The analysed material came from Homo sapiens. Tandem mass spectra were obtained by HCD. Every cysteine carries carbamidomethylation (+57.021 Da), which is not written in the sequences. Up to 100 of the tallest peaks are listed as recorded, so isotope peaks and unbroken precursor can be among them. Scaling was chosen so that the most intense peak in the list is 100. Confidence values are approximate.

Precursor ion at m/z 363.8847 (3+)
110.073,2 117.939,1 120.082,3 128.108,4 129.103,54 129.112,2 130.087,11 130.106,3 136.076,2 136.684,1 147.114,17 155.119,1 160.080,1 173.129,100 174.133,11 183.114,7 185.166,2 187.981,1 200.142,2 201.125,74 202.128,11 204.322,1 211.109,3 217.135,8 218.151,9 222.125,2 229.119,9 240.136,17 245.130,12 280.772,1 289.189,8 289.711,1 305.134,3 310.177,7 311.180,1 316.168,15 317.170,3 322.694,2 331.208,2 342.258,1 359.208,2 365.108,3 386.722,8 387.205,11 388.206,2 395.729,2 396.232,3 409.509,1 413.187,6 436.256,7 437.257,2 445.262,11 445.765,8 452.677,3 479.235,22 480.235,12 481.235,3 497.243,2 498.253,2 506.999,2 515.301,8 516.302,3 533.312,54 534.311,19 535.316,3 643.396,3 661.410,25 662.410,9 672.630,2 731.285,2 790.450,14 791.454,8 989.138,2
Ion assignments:
ion	m/z
y1	147.114
y2	218.151
y3	289.189
y4	436.256
y5	533.312
y6	661.410
y6++	331.208
y7	790.450
y7++	395.729
y8++	445.262
b2	201.125
y1-H2O	129.103
y1-NH3	130.087
y2-H2O	200.142
y6-NH3++	322.694
y7-H2O++	386.722
b2-H2O	183.114
a2	173.129
internal VE-H2O	211.109
internal PF-CO	217.135
internal VE	229.119
internal PF	245.130
internal PFA	316.168
internal PFAA	387.205
Imm-F	120.082
y1-H2O M+1	130.106
a2 M+1	174.133
b2 M+1	202.128
internal PFA M+1	317.170
internal PFAA M+1	388.206
y4 M+1	437.257
y8++ M+1	445.765
y5 M+1	534.311
y5 M+2	535.316
y6 M+1	662.410
y7 M+1	791.454
Sequence: SLVEKPFAAK, probability 0.99
Modified residues: none
Elemental formula: C51H84N12O14
Monoisotopic mass: 1088.6230 Da
Mass error: +8.5 ppm
Share of listed intensity explained: 80%
Protein: Four and a half LIM domains protein 5 (FHL5, Q5TD97)
Organism: Homo sapiens
Precursor neutral mass: 1088.632 Da
Order taken from the database: S1-L2